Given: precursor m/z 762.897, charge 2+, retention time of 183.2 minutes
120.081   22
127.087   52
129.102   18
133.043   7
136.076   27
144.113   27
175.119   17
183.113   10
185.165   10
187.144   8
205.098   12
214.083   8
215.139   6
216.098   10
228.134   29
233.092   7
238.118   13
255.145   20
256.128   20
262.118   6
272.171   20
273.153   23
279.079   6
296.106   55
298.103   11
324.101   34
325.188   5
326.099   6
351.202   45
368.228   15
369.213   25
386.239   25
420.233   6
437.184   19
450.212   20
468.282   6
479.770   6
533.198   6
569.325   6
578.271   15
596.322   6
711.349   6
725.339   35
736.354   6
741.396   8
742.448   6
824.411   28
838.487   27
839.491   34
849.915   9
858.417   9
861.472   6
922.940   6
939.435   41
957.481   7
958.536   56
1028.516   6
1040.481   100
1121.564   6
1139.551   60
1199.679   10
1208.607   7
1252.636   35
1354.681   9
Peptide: (carb)-KTIVTDVFQGSMR
Reliability: very high
Chemical formula: C65H109N19O21S
Intensity explained: 46%
Bond coverage: 9 of 12
Source protein: Ubiquitin carboxyl-terminal hydrolase 39 (USP39, Q53GS9)
Residues: 342-354
Taxon: Homo sapiens
Observed mass: 1523.779 Da
Order not fixed by the main ion series: K1-T2, G10-M12
Labelled peaks: 175.12 -> y1; 450.21 -> y4; 578.27 -> y5; 725.34 -> y6; 824.41 -> y7; 939.44 -> y8; 1040.48 -> y9; 1139.55 -> y10; 1252.64 -> y11; 273.15 -> b2; 386.24 -> b3; 255.15 -> b2-H2O; 256.13 -> b2-NH3; 368.23 -> b3-H2O; 369.21 -> b3-NH3; 468.28 -> b4-NH3; 569.33 -> b5-NH3; 144.11 -> a1; 187.14 -> internal TI-CO; 215.14 -> internal TI; 120.08 -> imm. F

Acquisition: The sample was prepared from Homo sapiens. Conditions of this sample: strain: LoVo. Proteolytic enzyme: trypsin. Peptide fragmentation: HCD.